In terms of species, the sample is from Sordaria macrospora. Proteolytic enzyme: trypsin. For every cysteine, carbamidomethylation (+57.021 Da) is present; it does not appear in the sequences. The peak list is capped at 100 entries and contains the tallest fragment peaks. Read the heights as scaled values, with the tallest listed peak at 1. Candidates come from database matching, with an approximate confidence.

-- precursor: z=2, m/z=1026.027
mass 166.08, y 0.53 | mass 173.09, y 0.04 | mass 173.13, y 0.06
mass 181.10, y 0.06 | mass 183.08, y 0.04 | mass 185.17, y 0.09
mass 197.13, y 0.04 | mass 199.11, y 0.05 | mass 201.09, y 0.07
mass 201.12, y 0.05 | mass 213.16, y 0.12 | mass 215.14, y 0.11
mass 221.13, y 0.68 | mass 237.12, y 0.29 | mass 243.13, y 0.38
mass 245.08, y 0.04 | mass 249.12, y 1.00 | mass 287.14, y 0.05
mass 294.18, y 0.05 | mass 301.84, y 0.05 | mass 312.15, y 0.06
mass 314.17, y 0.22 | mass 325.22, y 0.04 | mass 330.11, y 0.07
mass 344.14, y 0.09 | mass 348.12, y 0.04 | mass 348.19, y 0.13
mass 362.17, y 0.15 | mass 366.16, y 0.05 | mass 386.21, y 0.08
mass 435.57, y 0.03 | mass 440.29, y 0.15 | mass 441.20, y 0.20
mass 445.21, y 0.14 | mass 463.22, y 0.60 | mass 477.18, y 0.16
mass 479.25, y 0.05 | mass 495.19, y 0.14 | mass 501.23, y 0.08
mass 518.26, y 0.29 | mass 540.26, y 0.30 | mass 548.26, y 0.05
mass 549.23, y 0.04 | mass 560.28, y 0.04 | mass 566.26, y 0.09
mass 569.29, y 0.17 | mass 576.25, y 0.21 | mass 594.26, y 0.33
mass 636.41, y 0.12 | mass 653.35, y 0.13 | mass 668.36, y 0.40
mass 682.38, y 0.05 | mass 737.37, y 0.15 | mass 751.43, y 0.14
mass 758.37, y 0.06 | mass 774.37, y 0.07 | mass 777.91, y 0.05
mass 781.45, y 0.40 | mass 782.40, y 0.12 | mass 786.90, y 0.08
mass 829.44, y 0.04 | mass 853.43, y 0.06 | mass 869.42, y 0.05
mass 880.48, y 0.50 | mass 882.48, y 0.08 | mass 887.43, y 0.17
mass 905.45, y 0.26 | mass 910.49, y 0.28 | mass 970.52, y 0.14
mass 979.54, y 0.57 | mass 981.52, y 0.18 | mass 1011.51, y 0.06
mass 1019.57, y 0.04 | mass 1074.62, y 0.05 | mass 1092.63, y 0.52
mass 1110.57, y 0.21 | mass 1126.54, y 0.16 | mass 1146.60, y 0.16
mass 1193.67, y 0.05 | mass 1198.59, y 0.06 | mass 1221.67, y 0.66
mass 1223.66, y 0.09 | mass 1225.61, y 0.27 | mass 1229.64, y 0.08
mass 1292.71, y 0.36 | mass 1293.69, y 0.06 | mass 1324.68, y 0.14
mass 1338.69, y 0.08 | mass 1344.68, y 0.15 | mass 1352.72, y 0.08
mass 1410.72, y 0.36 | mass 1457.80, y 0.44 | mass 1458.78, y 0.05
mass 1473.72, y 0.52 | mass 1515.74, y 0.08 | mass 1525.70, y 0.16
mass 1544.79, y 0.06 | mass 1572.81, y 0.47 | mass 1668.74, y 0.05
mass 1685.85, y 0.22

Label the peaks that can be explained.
{"237.12": "y2 +AF", "366.16": "y3 +E", "479.25": "y4 +L", "1146.60": "y10", "1457.80": "y13 +PTI", "249.12": "b2 +TF", "348.19": "b3 +V", "463.22": "b4 +D", "594.26": "b5 +M", "905.45": "b8 +PTI", "1229.64": "b11 +KPV", "1344.68": "b12 +D", "1473.72": "b13 +E", "737.37": "b13^2", "1572.81": "b14 +V", "786.90": "b14^2", "1685.85": "y15-H2O", "445.21": "b4-H2O", "576.25": "b5-H2O", "887.43": "b8-H2O", "777.91": "b14-H2O^2", "221.13": "a2", "566.26": "a5", "1544.79": "a14", "312.15": "int. PVD", "314.17": "int. LEA", "325.22": "int. KPV", "344.14": "int. VDE", "362.17": "int. FVD", "440.29": "int. PTIK", "636.41": "int. PTIKPV", "653.35": "int. PVDEVL"}

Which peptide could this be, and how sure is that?
TFVDMPTIKPVDEVLEAF
Estimated confidence: 0.99

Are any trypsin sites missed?
Missed sites: 0.

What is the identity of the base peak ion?
The ion b2 accounts for m/z 249.12: the first 2 residues (TF), charge 1+.

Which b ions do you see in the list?
b2, b3, b4, b5, b8, b11, b12, b13 and b14.

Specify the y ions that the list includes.
y2, y3, y4, y10 and y13.